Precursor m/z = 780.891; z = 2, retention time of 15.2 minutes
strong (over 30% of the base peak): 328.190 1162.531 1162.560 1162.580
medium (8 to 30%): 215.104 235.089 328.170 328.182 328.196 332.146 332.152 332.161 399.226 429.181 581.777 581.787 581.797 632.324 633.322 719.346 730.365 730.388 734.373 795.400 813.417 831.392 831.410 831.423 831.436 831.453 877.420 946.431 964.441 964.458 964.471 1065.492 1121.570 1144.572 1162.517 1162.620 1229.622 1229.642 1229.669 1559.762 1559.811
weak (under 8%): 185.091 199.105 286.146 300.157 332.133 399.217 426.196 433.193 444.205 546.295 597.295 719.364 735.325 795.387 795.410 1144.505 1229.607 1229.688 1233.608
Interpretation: VDLAPTSGTSAKTPSE 0.99
Monoisotopic mass: 1559.7679 Da
Share of listed intensity explained: 35%
Bonds covered: 11 of 15
Precursor neutral mass: 1559.767 Da
Interpreted peaks: 215.104 is b2; 235.089 is y2; 300.157 is int(DLA); 328.190 is b3; 332.146 is y3; 399.226 is b4; 433.193 is y4; 444.205 is int(PTSGT); 581.787 is y12(2+); 632.324 is y6; 719.364 is y7; 877.420 is y9; 946.431 is y10-18; 964.458 is y10; 1065.492 is y11; 1144.572 is y12-18; 1162.560 is y12; 1229.642 is b13; 1233.608 is y13

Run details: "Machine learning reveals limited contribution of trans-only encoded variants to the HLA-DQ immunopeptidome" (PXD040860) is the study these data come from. The sample material stems from Homo sapiens. Conditions of this sample: run type: fraction series; strain: IHW09043; material: HLA-homozygous B lymphoblastoid cells; medium: RPMI with 15% fetal bovine serum and sodium pyruvate; extract: HLA-DQ-bound peptides (SPVL3 antibody affinity eluate); fraction: RP-HPLC fraction 17. Protease: none. The mass spectrometer was TripleTOF 5600.